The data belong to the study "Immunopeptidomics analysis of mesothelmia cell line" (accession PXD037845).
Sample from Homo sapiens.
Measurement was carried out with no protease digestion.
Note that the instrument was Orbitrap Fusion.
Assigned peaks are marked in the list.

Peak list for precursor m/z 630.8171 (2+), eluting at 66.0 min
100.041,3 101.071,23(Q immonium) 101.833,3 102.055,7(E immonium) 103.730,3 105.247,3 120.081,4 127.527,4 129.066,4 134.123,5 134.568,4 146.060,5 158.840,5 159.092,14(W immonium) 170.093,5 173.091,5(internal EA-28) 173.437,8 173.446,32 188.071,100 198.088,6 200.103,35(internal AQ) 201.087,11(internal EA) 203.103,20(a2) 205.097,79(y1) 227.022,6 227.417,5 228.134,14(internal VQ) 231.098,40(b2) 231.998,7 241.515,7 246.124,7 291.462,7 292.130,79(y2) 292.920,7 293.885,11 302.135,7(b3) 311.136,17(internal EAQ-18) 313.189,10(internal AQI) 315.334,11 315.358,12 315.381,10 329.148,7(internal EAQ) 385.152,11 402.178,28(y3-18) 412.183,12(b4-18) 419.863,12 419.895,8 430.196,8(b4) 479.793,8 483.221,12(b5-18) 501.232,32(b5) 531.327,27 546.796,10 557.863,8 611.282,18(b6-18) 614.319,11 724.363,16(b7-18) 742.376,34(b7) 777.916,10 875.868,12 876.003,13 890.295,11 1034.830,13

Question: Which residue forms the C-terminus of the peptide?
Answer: W, tryptophan.

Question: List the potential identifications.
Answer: TEAQAQIVQSW [very strong, 99%]

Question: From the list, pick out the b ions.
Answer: b2, b3, b4, b5 and b7.

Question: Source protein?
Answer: Structure-specific endonuclease subunit EME1 (EME1, Q96AY2), residues 419 to 429.